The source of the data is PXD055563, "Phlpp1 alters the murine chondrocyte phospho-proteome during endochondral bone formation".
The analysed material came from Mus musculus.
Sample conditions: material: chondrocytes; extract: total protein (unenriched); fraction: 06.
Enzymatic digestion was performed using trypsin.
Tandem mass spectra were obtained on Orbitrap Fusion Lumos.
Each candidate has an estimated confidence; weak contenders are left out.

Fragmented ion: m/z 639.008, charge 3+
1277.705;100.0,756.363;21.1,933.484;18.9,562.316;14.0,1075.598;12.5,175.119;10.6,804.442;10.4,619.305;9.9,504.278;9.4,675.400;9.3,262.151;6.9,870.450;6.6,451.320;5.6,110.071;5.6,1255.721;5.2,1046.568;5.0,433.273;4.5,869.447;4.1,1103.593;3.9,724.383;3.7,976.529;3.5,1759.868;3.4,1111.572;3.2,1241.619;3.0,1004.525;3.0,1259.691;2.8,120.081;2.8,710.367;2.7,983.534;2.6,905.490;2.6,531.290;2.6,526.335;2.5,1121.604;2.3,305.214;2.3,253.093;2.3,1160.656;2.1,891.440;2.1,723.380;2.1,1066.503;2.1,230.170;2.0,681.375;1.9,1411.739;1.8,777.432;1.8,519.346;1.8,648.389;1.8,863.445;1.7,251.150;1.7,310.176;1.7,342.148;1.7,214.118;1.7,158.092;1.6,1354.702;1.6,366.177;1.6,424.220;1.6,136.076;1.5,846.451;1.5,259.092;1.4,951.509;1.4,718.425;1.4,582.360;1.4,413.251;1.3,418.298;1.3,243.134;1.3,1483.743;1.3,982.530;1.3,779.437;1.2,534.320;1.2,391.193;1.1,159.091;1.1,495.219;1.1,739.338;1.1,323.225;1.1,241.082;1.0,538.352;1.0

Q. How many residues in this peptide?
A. Residues: 13.

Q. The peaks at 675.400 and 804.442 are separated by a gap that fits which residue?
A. The residue mass of glutamate (E) is 129.043, which matches the gap of 129.042.

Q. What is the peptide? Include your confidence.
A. [TMTpro]-QELEEILHDLESR [near certain]

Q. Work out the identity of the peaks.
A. y6 756.363 | b5 933.484 | b2 562.316 | y1 175.119 | b4 804.442 | y5 619.305 | y4 504.278 | b3 675.400 | y2 262.151 | immonium H 110.071 | b6 1046.568 | b1 433.273 | y7 869.447 | y9 1111.572 | a5 905.490 | intact tag 305.214 | b9 1411.739 | y1-NH3 158.092 | int(LHD) 366.177 | y8 982.530 | a2 534.320 | y3 391.193 | int(HDLE) 495.219 | y6-NH3 739.338

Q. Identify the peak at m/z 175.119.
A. At m/z 175.119: y1, corresponding to the last residue (R), charge 1+.

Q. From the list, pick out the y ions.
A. y1, y2, y3, y4, y5, y6, y7, y8 and y9.

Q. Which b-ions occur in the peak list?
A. b1, b2, b3, b4, b5, b6 and b9.

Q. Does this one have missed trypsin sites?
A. Zero missed sites.